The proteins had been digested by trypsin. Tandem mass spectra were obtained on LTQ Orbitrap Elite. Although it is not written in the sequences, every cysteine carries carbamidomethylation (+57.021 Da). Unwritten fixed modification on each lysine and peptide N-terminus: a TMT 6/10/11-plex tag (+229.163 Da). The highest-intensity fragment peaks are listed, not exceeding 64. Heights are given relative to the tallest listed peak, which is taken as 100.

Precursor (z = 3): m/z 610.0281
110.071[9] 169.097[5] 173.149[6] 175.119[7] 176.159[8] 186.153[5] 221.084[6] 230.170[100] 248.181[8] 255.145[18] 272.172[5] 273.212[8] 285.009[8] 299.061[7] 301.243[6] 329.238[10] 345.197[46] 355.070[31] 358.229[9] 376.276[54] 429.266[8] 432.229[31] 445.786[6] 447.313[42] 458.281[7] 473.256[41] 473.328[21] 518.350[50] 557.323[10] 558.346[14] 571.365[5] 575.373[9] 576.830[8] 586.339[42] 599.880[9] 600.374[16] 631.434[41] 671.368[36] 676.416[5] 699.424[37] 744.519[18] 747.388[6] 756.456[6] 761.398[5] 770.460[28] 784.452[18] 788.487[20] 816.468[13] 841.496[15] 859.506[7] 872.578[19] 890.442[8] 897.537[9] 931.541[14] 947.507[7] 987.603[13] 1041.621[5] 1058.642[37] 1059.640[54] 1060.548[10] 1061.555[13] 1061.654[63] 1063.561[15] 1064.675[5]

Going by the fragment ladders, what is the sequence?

For the precursor at m/z 610.0281 in charge state 3+, the neutral mass is 1827.062 Da.

y series (read from the C-terminus; start 19.018, water plus a proton):
y1 376.276: +357.258 = K(+229.16)
y2 447.313: +71.037 = A
y3 518.350: +71.037 = A
y4 575.373: +57.023 = G
y5 676.416: +101.043 = T
y? 931.541: +255.125 = a gap (residues unknown)
Step from the last y ion to MH+: 896.53 = a gap (residues unknown)

b series, read from the N-terminus, beginning at a proton (1.007):
b? 358.229: +357.222 = a gap (could be Q, or A + G, after taking off the terminal +229.16, in either order)
b? 429.266: +71.037 = A
b? 557.323: +128.057 = Q
b? 671.368: +114.045 = N
b? 784.452: +113.084 = L/I
b? 897.537: +113.085 = L/I

Sequence with mass gaps: (357.222 Da)AQNLL(255.125 Da)TGAAK. L stands for leucine or isoleucine, which have the same mass.

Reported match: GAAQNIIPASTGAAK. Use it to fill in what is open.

357.222: [TMT6plex]-GA, 357.222 by calculation
255.125: PAS, 255.122 by calculation
Calculated mass 1827.062 Da; observed 1827.062 Da.

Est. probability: 99%
Interpreted peaks: 376.28 [y1], 447.31 [y2], 518.35 [y3], 575.37 [y4], 676.42 [y5], 931.54 [y8], 358.23 [b2], 429.27 [b3], 557.32 [b4], 671.37 [b5], 784.45 [b6], 897.54 [b7], 558.35 [y4-NH3], 756.46 [a6], 230.17 [intact tag]